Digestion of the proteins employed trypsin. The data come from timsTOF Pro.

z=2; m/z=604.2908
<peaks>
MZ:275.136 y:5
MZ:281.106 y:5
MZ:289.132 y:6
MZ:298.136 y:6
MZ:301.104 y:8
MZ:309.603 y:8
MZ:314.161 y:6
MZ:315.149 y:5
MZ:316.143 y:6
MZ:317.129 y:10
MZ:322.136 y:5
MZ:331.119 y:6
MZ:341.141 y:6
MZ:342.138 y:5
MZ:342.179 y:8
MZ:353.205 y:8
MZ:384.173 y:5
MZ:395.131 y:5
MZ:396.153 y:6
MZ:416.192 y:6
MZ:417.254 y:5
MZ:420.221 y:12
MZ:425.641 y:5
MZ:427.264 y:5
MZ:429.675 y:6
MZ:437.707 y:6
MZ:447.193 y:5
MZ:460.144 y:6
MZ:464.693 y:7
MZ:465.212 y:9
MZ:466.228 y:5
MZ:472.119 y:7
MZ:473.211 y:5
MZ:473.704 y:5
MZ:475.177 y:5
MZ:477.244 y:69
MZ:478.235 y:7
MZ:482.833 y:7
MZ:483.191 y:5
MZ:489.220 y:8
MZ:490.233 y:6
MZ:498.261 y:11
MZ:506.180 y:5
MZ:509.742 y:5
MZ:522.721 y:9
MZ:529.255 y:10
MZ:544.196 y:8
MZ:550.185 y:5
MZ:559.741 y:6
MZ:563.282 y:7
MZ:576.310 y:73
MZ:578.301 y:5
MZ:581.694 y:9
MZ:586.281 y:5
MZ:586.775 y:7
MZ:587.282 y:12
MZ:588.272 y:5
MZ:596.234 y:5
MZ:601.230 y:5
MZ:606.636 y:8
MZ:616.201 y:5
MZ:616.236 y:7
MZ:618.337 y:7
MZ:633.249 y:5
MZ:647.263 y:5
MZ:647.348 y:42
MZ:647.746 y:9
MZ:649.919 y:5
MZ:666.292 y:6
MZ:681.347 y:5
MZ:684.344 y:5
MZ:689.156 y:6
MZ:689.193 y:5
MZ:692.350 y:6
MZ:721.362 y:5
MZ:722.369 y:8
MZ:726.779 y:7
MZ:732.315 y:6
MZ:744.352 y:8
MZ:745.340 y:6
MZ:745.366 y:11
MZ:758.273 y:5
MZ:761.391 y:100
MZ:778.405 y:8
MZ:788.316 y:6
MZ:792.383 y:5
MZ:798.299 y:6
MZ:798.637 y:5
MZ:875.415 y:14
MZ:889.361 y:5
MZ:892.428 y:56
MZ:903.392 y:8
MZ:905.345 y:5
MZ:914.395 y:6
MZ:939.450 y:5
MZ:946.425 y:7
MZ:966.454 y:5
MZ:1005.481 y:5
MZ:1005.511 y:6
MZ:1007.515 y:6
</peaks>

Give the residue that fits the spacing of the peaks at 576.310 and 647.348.
The residue mass of alanine (A) is 71.037, which matches the gap of 71.038.

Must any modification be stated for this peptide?
Yes. To be listed: carbamidomethylation on C9.

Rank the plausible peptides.
DSLMNAVGC(+57.02)LK, probability 99%

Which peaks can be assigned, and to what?
420.221 = y_3, 477.244 = y_4, 576.310 = y_5, 647.348 = y_6, 761.391 = y_7, 892.428 = y_8, 1005.511 = y_9, 316.143 = b_3, 298.136 = b_3-H2O, 544.196 = b_5-NH3, 416.192 = int MNAV

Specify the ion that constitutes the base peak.
Peak at m/z 761.391, assigned y_7: the last 7 residues (NAVGCLK), charge 1+.